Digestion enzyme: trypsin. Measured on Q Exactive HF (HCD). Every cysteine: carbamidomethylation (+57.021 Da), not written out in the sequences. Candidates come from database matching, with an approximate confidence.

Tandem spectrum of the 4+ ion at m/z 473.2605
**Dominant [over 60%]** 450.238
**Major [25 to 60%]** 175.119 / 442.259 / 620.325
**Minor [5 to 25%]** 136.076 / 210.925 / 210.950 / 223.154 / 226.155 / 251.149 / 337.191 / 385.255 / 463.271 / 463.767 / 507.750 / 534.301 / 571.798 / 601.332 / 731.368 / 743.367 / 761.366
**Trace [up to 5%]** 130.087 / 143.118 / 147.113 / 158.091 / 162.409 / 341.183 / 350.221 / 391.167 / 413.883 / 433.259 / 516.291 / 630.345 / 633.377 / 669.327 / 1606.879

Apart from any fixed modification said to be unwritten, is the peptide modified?
Nope.

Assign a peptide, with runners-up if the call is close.
HLVTTVPKDPEAAEARR
How sure: almost certain, 99%
Close rivals: n/a

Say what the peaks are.
175.119 y1 +R; 337.191 y6++; 450.238 y8++ +PE; 507.750 y9++ +D; 571.798 y10++ +K; 620.325 y11++ +P; 413.883 y11+++; 251.149 b2 +HL; 350.221 b3 +V; 158.091 y1-NH3; 433.259 b4-H2O; 534.301 b5-H2O; 633.377 b6-H2O; 223.154 a2; 226.155 PK internal; 341.183 PKD internal

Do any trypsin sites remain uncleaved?
The peptide has 2, after K8 and R16.

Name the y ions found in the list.
y1, y6, y8, y9, y10 and y11.